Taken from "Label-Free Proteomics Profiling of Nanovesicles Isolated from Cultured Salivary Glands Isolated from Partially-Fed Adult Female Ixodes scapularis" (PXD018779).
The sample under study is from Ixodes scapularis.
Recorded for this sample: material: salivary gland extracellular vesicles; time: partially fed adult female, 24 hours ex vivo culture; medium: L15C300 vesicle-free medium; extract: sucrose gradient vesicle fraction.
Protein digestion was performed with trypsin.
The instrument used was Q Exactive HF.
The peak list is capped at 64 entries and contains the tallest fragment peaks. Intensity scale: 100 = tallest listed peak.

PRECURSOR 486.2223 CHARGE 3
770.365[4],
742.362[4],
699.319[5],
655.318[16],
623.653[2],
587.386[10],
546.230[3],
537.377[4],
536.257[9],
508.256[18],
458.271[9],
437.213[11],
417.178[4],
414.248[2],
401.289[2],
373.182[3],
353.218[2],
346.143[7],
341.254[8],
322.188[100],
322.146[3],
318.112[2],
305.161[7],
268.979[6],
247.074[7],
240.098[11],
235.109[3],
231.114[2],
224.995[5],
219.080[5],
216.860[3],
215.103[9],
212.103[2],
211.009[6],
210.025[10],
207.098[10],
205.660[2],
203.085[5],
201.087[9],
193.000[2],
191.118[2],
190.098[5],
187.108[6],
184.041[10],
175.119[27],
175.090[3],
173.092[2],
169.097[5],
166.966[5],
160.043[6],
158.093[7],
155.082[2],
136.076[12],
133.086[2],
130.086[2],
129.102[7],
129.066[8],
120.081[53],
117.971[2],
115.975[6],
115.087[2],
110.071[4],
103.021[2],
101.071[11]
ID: VDMAEQQFADFR
Estimated confidence: 0.99
PTMs: none
Explained intensity: 59%
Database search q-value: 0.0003
Source protein: Glutathione S-transferase (8040897, B7QGH2)
Protein positions: 97-108
Residues the ladder does not order: V1-D2
Assigned peaks:
101.071 imm Q
120.081 imm F
158.093 y1-17
173.092 internal AE-28
175.090 internal MA-28
175.119 y1
187.108 a2
201.087 internal AE
203.085 internal MA
215.103 b2
219.080 internal DM-28
247.074 internal DM
305.161 y2-17
318.112 internal DMA
322.188 y2
346.143 b3
417.178 b4
437.213 y3
508.256 y4
546.230 b5
655.318 y5